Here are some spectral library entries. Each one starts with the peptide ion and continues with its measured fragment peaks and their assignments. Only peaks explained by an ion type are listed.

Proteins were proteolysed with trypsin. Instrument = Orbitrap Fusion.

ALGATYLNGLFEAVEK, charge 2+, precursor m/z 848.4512
- 1006.519 100 [y9]
- 1119.601 79 [y10]
- 892.477 62 [y8]
- 242.150 49 [b3]
- 1282.664 48 [y11]
- 1383.716 38 [y12]
- 722.372 34 [y6]
- 157.133 31 [a2]
- 446.263 22 [y4]
- 559.289 22 [b6-H2O]
- 313.188 19 [b4]
- 285.193 19 [a4]
- 575.304 18 [y5]
- 1512.764 16 [y14 isotope]
- 185.128 16 [b2]
- 577.301 14 [b6]
- 375.223 14 [y3]
- 276.156 14 [y2]
- 1511.770 13 [y14]
- 258.145 13 [y2-H2O]
- 396.225 13 [b5-H2O]
- 835.451 11 [y7]
- 230.113 11 [internal GAT]
- 1102.566 11 [y10-NH3]
- 414.236 10 [b5]
- 989.498 10 [y9-NH3]
- 212.103 10 [internal GAT-H2O]
- 839.445 9 [prec-H2O(2+)]
- 143.118 8 [internal LG-CO]
- 147.113 8 [y1]
- 672.372 8 [b7-H2O]
- 237.125 8 [internal TY-CO]
- 549.305 7 [a6]
- 265.118 7 [internal TY]
- 393.176 6 [internal GATY]
- 1366.688 6 [y12-NH3]
- 171.112 6 [internal LG]
- 747.886 6 [y14-NH3(2+)]
- 386.242 5 [a5]
- 747.392 5 [y14-H2O(2+)]
- 786.414 5 [b8-H2O]
Chance of being right: 99%

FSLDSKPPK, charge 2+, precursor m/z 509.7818
- 120.081 100 [Imm-F]
- 341.219 95 [y3]
- 207.113 84 [a2]
- 129.102 70 [y1-H2O]
- 671.372 67 [y6]
- 784.456 63 [y7]
- 235.107 59 [b2]
- 871.488 37 [y8]
- 436.248 37 [y8(2+)]
- 147.113 32 [y1]
- 392.733 30 [y7(2+)]
- 556.346 29 [y5]
- 130.086 16 [y1-NH3]
- 244.165 14 [y2]
- 217.097 13 [b2-H2O]
- 330.181 11 [b3-H2O]
- 323.208 11 [y3-H2O]
- 463.218 10 [b4]
Chance of being right: 99%

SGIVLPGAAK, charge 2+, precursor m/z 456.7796
- 443.260 100 [y5]
- 655.411 68 [y7]
- 556.344 54 [y6]
- 258.144 38 [b3]
- 297.155 13 [internal PGAA]
- 185.164 13 [internal IV-CO]
- 213.159 11 [internal IV]
- 357.213 11 [b4]
- 226.118 8 [internal PGA]
- 145.060 5 [b2]
- 218.149 5 [y2]
- 346.208 5 [y4]
- 329.218 4 [a4]
- 143.117 4 [internal GI-CO]
- 339.202 3 [b4-H2O]
- 768.493 3 [y8]
- 289.186 3 [y3]
- 442.302 3 [a5]
- 117.065 2 [a2]
- 147.112 2 [y1]
- 230.149 2 [a3]
- 270.181 2 [internal GIV]
- 222.134 2 [y5(2+)]
- 129.102 2 [y1-H2O]
- 240.134 2 [b3-H2O]
- 171.112 2 [internal GI]
- 825.515 1 [y9]
- 470.295 1 [b5]
- 384.752 1 [y8(2+)]
- 155.081 1 [internal PG]
- 200.139 1 [y2-H2O]
- 278.676 1 [y6(2+)]
Chance of being right: 99%

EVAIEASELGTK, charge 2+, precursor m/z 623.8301
- 834.420 100 [y8]
- 201.123 50 [a2]
- 705.378 49 [y7]
- 1018.540 47 [y10]
- 300.155 27 [b3]
- 947.504 27 [y9]
- 229.118 23 [b2]
- 634.341 21 [y6]
- 282.145 17 [b3-H2O]
- 157.133 16 [internal AI-CO]
- 816.410 13 [y8-H2O]
- 418.267 12 [y4]
- 305.182 11 [y3]
- 211.108 9 [b2-H2O]
- 395.229 8 [b4-H2O]
- 185.128 7 [internal AI]
- 243.134 6 [internal IE]
- 547.308 6 [y5]
- 314.171 5 [internal AIE]
- 129.102 5 [y1-H2O]
- 385.245 4 [a4]
- 524.271 3 [b5-H2O]
- 474.255 3 [y9(2+)]
- 413.240 3 [b4]
- 248.160 3 [y2]
- 147.113 3 [y1]
- 687.370 2 [y7-H2O]
- 215.139 2 [internal IE-CO]
- 1000.524 2 [y10-H2O]
- 595.308 1 [b6-H2O]
- 542.281 1 [b5]
- 616.333 1 [y6-H2O]
- 171.112 1 [internal VA]
Chance of being right: 99%

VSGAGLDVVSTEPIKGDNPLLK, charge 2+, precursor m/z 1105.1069
- 1411.779 100 [y13]
- 1094.659 99 [y10]
- 1510.849 66 [y14]
- 699.370 62 [b8]
- 600.300 53 [b7]
- 584.376 48 [y5]
- 756.426 39 [y7]
- 1324.748 35 [y12]
- 798.435 34 [b9]
- 1096.100 33 [prec-H2O(2+)]
- 1012.058 33 [y20(2+)]
- 948.031 32 [y18(2+)]
- 582.289 28 [b7-H2O]
- 470.336 28 [y4]
- 884.520 25 [y8]
- 1223.704 24 [y11]
- 862.976 22 [y16(2+)]
- 1625.835 22 [b17]
- 1609.915 22 [y15]
- 681.356 22 [b8-H2O]
- 805.466 22 [y15(2+)]
- 671.377 19 [a8]
- 485.272 17 [b6]
- 1724.929 17 [y16]
- 1115.560 16 [b12]
- 457.278 14 [a6]
- 780.424 14 [b9-H2O]
- 1055.565 14 [y21(2+)]
- 625.331 14 [internal PIKGDN]
- 1739.882 13 [b18]
- 260.196 13 [y2]
- 572.305 13 [a7]
- 1097.542 11 [b12-H2O]
- 870.445 9 [b18(2+)]
- 226.118 9 [b3-H2O]
- 315.167 7 [b4]
Chance of being right: 99%